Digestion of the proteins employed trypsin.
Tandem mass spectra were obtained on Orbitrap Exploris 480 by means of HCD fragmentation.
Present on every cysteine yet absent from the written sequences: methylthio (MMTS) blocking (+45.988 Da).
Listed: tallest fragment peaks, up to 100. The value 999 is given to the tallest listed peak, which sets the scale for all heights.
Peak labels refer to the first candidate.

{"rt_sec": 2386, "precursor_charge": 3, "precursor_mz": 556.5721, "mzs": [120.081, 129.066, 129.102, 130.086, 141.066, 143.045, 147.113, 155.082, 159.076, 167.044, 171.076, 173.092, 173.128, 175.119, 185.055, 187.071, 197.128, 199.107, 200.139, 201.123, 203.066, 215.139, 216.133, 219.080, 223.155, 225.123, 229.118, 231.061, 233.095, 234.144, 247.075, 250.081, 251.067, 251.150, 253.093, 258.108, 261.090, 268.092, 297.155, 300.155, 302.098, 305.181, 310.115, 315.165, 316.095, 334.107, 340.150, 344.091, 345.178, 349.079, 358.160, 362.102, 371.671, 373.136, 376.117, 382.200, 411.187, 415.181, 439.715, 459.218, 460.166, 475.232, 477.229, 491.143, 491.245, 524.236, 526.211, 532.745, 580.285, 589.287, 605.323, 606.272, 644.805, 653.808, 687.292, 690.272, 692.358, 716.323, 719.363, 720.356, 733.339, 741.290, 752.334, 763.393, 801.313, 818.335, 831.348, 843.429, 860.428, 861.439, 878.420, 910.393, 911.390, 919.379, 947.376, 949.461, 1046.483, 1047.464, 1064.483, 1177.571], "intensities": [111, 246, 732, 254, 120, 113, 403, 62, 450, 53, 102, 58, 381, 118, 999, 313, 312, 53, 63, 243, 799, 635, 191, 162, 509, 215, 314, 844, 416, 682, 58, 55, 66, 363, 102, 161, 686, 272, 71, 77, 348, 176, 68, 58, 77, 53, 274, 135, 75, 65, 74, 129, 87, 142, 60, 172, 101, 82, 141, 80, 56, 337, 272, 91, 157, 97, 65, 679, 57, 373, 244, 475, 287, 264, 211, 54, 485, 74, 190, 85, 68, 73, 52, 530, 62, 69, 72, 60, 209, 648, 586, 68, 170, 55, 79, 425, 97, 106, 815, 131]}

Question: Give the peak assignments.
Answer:
m/z 231.061: b2
m/z 1064.483: y10
m/z 203.066: a2
m/z 129.102: y1-H2O
m/z 261.090: int(ME)
m/z 234.144: y2
m/z 532.745: y10^2
m/z 878.420: y8
m/z 763.393: y7
m/z 692.358: y6
m/z 159.076: int(AS)
m/z 949.461: y9
m/z 233.095: int(ME-CO)
m/z 147.113: y1
m/z 589.287: y11^2
m/z 302.098: int(DAD)
m/z 475.232: y9^2
m/z 229.118: int(ID)
m/z 187.071: int(DA)
m/z 644.805: y12-H2O^2
m/z 340.150: int(EID-H2O)
m/z 477.229: y4
m/z 653.808: y12^2
m/z 130.086: y1-NH3
m/z 605.323: y5
m/z 201.123: int(ID-CO)
m/z 216.133: y2-H2O
m/z 382.200: y7^2
m/z 219.080: int(DM-CO)
m/z 258.108: int(ADA)
m/z 373.136: int(DADA)
m/z 439.715: y8^2
m/z 344.091: b3-H2O
m/z 1177.571: y11
m/z 362.102: b3
m/z 141.066: int(AS-H2O)
m/z 1047.464: y10-NH3
m/z 524.236: y10-NH3^2
m/z 1046.483: y10-H2O
m/z 491.143: b4
m/z 415.181: int(IDAD)
m/z 459.218: y4-H2O
m/z 300.155: int(IDA)
m/z 345.178: y3-H2O
m/z 358.160: int(EID)
m/z 376.117: int(DME)
m/z 173.092: y3-H2O^2
m/z 247.075: int(DM)
m/z 580.285: y11-H2O^2
m/z 334.107: a3

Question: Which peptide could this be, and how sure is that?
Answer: DDMEIDADASKNESK (99%)

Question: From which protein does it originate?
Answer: DEK-C domain-containing protein (AXG93_2958s1190, A0A176VFR9), residues 127 to 141.

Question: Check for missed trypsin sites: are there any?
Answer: Missed after K11; count 1.